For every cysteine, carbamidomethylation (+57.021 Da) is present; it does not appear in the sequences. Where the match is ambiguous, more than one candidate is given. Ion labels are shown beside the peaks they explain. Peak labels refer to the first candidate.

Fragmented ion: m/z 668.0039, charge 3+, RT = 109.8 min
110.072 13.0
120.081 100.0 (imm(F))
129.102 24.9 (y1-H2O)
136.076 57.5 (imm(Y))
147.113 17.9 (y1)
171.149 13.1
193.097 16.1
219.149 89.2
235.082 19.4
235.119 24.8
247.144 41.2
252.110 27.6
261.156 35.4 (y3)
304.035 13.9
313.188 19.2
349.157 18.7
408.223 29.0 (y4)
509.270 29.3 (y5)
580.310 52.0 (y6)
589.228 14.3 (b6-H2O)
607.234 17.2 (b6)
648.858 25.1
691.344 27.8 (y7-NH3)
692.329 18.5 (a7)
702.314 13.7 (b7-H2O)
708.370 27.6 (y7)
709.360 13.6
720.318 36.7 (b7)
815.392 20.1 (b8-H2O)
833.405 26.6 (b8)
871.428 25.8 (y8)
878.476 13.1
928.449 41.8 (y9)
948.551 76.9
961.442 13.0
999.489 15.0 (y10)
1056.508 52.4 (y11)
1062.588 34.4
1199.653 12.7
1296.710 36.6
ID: LSSDM(ox)GLIIGAGYQATFGGK
How sure: 0.99
Chemical formula: C88H140N22O29S
Monoisotopic mass: 2000.9877 Da
Mass error: +1.1 ppm
Intensity explained: 57%
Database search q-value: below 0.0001
Protein: Outer membrane protein (HCBAA847_1133, A0AAI8QH29)
Observed mass: 2000.990 Da
Probably mixed in: FVVVNFPHNPTTIVVYR (3+, m/z 668.04): 247.144 = b2; 948.551 = y8; 1062.588 = y9; 1199.653 = y10; 1296.710 = y11

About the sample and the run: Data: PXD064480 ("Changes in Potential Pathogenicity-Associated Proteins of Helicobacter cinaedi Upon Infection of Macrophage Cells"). The sample was sourced from Helicobacter cinaedi CCUG 18818 = ATCC BAA-847. Conditions of this sample: strain: ATCC BAA-847. The proteins underwent trypsin digestion. Acquired on Q Exactive HF.